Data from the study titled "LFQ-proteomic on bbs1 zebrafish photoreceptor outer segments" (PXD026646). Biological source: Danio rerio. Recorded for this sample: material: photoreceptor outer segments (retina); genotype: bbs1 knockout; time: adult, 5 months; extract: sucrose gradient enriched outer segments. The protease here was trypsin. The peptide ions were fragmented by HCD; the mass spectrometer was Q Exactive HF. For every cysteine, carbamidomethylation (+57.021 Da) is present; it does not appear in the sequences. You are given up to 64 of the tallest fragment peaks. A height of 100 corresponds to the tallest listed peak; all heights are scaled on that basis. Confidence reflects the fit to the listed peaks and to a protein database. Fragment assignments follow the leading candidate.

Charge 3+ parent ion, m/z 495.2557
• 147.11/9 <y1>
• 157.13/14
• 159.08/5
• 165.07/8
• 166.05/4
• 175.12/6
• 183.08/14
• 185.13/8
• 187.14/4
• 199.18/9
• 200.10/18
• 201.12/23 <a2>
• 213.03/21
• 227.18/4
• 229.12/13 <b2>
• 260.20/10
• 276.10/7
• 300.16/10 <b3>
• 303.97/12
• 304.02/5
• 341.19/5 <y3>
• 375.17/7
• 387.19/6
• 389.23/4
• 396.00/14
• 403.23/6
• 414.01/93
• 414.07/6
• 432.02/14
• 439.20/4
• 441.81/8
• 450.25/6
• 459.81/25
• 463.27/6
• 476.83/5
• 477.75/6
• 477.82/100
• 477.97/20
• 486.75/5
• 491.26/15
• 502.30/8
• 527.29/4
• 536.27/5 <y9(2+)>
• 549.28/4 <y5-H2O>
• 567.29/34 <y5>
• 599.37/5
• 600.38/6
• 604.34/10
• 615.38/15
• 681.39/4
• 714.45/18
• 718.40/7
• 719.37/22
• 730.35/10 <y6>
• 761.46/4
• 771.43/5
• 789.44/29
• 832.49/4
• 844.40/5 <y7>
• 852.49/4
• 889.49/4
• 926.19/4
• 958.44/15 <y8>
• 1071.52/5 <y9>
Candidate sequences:
1) VEAIINNYPEGHK - confident, 99%
Modifications: none
Elemental formula: C66H102N18O21
Calculated mass: 1482.7467 Da
Explained intensity: 17%
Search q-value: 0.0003
Protein's organism: Danio rerio
Precursor neutral mass: 1482.745 Da
Residues the ladder does not order: V1-E2, P9-E10, G11-H12